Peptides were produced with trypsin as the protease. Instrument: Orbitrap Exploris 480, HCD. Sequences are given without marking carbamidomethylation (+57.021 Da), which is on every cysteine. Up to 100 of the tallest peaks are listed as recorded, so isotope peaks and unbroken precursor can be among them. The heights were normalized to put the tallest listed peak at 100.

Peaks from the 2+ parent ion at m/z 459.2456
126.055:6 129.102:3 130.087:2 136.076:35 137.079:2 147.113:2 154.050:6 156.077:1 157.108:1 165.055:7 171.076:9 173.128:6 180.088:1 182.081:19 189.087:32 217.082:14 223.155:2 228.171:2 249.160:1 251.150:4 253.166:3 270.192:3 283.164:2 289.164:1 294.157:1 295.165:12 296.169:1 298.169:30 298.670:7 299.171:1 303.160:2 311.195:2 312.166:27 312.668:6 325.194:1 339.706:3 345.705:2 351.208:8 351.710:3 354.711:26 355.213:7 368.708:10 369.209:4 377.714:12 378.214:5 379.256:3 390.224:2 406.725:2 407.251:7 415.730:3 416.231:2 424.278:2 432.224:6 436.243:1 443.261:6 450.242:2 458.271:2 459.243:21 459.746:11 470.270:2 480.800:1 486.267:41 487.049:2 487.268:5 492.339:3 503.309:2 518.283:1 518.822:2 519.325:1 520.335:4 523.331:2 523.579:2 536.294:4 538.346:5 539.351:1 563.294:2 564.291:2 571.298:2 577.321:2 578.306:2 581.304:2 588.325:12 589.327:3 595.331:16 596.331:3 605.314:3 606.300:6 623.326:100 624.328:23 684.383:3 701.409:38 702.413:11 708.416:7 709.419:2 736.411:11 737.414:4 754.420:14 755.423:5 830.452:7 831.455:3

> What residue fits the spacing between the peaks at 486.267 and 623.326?
The residue matching the gap of 137.059 is histidine (H), residue mass 137.059.

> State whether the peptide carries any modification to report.
Modifications to report: none.

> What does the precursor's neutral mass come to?
916.477 Da, where the mass equals 2 times (m/z − 1.00728).

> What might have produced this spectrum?
SELRHLY - almost certain

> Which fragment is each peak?
* 623.326 = b5
* 486.267 = b4
* 701.409 = y5
* 136.076 = Y immonium
* 189.087 = a2
* 312.166 = b5^2
* 624.328 = b5 13C
* 459.243 = prec^2
* 182.081 = y1
* 595.331 = a5
* 217.082 = b2
* 588.325 = y4
* 295.165 = y2
* 702.413 = y5 13C
* 459.746 = prec^2 13C
* 736.411 = b6
* 368.708 = b6^2
* 351.208 = y5^2
* 407.251 = int. LRH
* 830.452 = y6
* 708.416 = a6
* 312.668 = b5^2 13C
* 606.300 = b5-NH3
* 432.224 = y3
* 487.268 = b4 13C
* 369.209 = b6^2 13C
* 737.414 = b6 13C
* 251.150 = int. HL
* 520.335 = int. LRHL
* 536.294 = int. ELRH
* 596.331 = a5 13C
* 589.327 = y4 13C
* 684.383 = y5-NH3
* 351.710 = y5^2 13C
* 270.192 = int. LR
* 415.730 = y6^2
* 831.455 = y6 13C
* 605.314 = b5-H2O
* 303.160 = b5-H2O^2
* 458.271 = a4
* 223.155 = int. HL-CO
* 571.298 = y4-NH3
* 137.079 = Y immonium 13C
* 709.419 = a6 13C
* 450.242 = prec-H2O^2
* 416.231 = y6^2 13C
* 406.725 = y6-H2O^2
* 296.169 = y2 13C

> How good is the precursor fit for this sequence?
theoretical_mz=459.2456; error=0.0 ppm.